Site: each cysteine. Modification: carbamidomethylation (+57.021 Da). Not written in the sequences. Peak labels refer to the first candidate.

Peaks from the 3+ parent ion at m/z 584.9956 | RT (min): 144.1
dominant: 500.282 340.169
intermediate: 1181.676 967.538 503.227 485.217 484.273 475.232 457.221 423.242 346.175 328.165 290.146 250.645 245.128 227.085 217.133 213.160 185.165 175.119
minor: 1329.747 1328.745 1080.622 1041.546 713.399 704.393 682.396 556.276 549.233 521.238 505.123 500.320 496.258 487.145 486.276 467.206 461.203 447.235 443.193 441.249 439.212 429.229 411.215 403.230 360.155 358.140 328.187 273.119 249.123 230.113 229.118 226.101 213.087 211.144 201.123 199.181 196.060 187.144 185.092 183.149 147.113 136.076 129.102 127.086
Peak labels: y1 175.119; b9 967.538; b4 457.221; b11 1181.676; b9²⁺ 484.273; y6-H2O²⁺ 328.187; b10 1080.622; b4-H2O 439.212; b5 556.276; a3 273.119
Interpretation: NGERVNLIALTPDGKR
Confidence: good, 90%
Modified residues: none; Molecular formula: C74H129N25O24; Monoisotopic mass: 1751.9642 Da; Cleavages seen: 6 of 15; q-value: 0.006; Protein: Protein YdeP (ydeP, Q8XAX1); Residues: 688-703; Protein's organism: Escherichia coli; Order taken from the database: N1-R4, N6-A9, P12-K15

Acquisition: Organisms in this study: Escherichia coli and Homo sapiens. Conditions of this sample: strain: A549; material: cells; treatment: 4% formaldehyde fixation + 0.1% Triton X-100 permeabilization; dose: 1 mM labeling reagent; time: 30 min labeling; medium: Ham's F-12K with 10% FBS. enzyme=trypsin. Mass spectrometer Orbitrap Eclipse, fragmentation HCD.